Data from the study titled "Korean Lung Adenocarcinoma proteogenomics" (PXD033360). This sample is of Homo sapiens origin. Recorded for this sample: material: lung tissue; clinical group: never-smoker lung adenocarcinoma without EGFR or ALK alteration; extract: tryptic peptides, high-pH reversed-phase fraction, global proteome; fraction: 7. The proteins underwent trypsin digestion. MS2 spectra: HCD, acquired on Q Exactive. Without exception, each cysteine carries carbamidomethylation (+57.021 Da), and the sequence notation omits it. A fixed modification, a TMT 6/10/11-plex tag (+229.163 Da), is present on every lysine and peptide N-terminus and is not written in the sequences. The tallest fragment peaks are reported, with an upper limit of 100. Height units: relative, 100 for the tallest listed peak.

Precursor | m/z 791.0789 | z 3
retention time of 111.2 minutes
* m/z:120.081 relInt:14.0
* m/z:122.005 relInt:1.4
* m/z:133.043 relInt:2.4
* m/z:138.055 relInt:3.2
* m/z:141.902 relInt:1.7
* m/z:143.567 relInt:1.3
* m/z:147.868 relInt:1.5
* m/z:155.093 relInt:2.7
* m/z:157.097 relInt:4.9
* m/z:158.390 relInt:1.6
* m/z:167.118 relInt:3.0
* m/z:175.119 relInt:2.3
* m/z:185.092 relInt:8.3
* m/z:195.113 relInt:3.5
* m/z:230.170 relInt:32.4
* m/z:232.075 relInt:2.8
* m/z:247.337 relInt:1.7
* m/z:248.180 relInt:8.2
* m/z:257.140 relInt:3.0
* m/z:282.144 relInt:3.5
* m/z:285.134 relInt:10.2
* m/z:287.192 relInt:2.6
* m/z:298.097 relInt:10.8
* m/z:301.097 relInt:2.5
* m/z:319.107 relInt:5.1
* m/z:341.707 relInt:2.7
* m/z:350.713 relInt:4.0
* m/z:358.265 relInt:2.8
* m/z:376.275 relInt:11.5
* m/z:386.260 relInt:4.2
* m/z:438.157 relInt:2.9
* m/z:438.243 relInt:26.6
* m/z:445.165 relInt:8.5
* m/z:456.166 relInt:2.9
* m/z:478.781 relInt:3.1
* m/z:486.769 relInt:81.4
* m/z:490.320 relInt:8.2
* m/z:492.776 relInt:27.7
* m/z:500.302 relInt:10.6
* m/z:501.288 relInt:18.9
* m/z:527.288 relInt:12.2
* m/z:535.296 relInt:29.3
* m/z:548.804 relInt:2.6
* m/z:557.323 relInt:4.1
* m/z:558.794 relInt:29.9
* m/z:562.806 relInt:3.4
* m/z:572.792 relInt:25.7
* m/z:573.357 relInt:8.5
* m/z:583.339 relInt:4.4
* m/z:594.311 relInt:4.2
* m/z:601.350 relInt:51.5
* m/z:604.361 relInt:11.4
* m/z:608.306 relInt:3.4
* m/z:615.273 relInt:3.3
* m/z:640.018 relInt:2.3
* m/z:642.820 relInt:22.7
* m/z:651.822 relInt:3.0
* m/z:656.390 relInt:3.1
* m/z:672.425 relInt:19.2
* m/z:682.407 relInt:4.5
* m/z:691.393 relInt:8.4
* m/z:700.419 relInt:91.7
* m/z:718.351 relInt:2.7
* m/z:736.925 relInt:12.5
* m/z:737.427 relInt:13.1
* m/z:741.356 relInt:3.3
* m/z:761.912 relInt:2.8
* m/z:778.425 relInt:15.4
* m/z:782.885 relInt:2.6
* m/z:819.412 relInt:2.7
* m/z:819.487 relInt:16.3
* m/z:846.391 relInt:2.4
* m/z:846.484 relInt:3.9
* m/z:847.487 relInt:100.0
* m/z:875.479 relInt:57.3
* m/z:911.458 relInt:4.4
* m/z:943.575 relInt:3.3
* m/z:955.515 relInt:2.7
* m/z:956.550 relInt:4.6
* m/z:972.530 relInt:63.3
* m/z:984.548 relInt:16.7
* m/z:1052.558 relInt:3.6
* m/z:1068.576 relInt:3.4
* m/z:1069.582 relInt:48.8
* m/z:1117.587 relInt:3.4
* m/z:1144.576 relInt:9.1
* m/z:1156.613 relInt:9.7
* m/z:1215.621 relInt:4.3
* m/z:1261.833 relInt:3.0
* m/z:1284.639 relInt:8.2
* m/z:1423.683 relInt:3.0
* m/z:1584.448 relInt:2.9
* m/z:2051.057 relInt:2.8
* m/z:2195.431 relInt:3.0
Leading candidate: GVNTVFHCASPPPSSNNK [secure]
Modified residues: only the fixed ones | Mass error: -0.3 ppm | Intensity explained: 82% | Backbone bonds with an ion: 17 of 17 | Precursor neutral mass: 2370.215 Da
Peak labels:
120.08: Imm-F
133.04: Imm-C(cam)
157.10: int(SP-CO)
167.12: int(PP-CO)
185.09: int(SP)
195.11: int(PP)
230.17: whole tag
232.08: int(CA)
257.14: int(FH-CO)
282.14: int(SPP)
285.13: int(FH)
287.19: b(1)
298.10: int(HC)
301.10: int(CAS-H2O)
319.11: int(CAS)
358.27: a(2)
376.28: y(1)
386.26: b(2)
438.24: y(6)++
445.17: int(FHC)
456.17: int(HCAS)
486.77: y(7)++
490.32: y(2)
492.78: b(7)++
500.30: b(3)
535.30: y(8)++
572.79: b(8)++
573.36: a(4)
583.34: b(4)-H2O
601.35: b(4)
604.36: y(3)
608.31: b(9)++
642.82: b(10)-H2O++
651.82: b(10)++
672.43: a(5)
682.41: b(5)-H2O
691.39: y(4)
700.42: b(5)
778.43: y(5)
819.49: a(6)
847.49: b(6)
875.48: y(6)
956.55: a(7)
972.53: y(7)
984.55: b(7)
1052.56: y(8)-NH3
1069.58: y(8)
1144.58: b(8)
1156.61: y(9)
1215.62: b(9)
1284.64: b(10)-H2O